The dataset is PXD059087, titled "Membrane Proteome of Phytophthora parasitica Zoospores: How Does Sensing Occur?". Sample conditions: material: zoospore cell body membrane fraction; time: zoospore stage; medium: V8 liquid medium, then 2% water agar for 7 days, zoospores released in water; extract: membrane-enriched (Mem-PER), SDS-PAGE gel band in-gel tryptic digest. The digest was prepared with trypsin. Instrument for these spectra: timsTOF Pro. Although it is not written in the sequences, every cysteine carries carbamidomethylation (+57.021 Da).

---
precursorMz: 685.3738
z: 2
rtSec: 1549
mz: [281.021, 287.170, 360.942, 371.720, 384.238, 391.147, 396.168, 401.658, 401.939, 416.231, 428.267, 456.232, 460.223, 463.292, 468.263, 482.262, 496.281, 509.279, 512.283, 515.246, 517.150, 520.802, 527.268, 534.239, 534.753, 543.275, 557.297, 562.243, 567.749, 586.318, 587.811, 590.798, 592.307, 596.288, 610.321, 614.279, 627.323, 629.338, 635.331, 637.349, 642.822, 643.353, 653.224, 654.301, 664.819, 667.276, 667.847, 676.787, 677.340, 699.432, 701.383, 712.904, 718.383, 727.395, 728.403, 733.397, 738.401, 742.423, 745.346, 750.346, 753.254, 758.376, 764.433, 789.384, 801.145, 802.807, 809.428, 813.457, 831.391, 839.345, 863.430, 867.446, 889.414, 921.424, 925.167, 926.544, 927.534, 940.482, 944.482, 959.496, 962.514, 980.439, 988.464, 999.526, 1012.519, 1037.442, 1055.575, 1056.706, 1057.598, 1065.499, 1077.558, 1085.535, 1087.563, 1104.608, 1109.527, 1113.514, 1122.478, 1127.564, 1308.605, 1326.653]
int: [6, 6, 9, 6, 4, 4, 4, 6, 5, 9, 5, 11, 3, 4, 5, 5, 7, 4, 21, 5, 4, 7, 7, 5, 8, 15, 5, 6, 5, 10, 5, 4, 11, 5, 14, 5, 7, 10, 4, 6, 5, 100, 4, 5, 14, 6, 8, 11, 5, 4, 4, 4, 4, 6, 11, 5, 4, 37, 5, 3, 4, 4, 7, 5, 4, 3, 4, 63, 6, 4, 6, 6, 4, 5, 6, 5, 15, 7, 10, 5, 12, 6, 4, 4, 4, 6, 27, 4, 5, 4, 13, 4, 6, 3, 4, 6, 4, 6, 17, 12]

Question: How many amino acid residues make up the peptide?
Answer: The peptide has 15 residues.

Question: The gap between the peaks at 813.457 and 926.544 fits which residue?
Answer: A gap of 113.087 fits leucine or isoleucine (L/I), residue mass 113.084.

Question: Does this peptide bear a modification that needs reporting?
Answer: Negative.

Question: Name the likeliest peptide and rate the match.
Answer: GGSIELAVGSAGPVR
Conf.: secure
Other contenders: -

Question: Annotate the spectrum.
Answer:
y8^2 371.720
y4 428.267
b6 557.297
b7-H2O 610.321
y7 643.353
b8 727.395
y8 742.423
y9 813.457
y10 926.544
b12 999.526
y11 1055.575